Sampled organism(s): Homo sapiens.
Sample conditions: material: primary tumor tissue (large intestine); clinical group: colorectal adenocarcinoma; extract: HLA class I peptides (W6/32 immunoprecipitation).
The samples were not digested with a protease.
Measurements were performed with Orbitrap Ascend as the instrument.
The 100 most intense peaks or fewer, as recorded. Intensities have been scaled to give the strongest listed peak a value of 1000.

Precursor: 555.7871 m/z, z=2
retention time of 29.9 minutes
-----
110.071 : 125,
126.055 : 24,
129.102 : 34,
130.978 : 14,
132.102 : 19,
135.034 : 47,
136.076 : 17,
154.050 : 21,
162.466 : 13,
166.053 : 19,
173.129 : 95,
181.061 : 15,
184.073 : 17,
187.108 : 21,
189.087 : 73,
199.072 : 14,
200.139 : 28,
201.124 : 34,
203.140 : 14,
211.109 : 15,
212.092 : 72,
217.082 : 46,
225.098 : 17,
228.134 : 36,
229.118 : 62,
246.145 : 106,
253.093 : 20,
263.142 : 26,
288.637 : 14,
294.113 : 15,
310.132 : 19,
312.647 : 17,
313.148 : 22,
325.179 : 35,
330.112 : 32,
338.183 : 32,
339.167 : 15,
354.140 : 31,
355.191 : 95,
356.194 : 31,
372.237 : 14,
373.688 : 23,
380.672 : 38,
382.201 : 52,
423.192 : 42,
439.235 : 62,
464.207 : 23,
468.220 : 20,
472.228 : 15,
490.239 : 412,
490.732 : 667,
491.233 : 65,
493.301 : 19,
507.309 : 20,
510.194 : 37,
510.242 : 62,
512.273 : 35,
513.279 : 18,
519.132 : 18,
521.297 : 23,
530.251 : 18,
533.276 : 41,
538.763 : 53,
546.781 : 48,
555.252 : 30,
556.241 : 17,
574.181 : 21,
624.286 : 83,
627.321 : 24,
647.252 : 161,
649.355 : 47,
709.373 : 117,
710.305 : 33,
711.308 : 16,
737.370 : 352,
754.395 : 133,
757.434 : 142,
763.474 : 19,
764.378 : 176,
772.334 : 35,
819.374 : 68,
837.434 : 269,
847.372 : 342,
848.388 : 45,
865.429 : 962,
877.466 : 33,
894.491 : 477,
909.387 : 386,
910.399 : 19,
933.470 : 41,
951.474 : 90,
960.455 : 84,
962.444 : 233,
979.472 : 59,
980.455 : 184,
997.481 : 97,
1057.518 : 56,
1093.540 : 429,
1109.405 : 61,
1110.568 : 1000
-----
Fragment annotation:
- 132.102: y1
- 246.145: y2
- 757.434: y6
- 894.491: y7
- 512.273: y8²⁺
- 217.082: b2
- 354.140: b3
- 510.242: b4
- 624.286: b5
- 312.647: b5²⁺
- 737.370: b6
- 865.429: b7
- 979.472: b8
- 490.239: b8²⁺
- 228.134: y2-H2O
- 229.118: y2-NH3
- 356.194: y3-H2O
- 877.466: y7-NH3
- 439.235: y7-NH3²⁺
- 199.072: b2-H2O
- 962.444: b8-NH3
- 189.087: a2
- 709.373: a6
- 837.434: a7
- 951.474: a8
- 546.781: parent-H2O²⁺
- 1110.568: parent
- 521.297: int HRNL
- 110.071: H immonium
Leading candidate: SEHRNLQNL
Certainty: near certain
Alternative assignments: none
Molecular formula: C45H75N17O16
Calculated mass: 1109.5578 Da
Precursor error: +1.7 ppm
Backbone bonds with an ion: 8 of 8
Probably mixed in: TVHDQEHIM, charge 2, m/z 555.26; its peaks: b2 201.124, y2 263.142, b3 338.183, y6 772.334, b7 847.372, y7 909.387, b8 960.455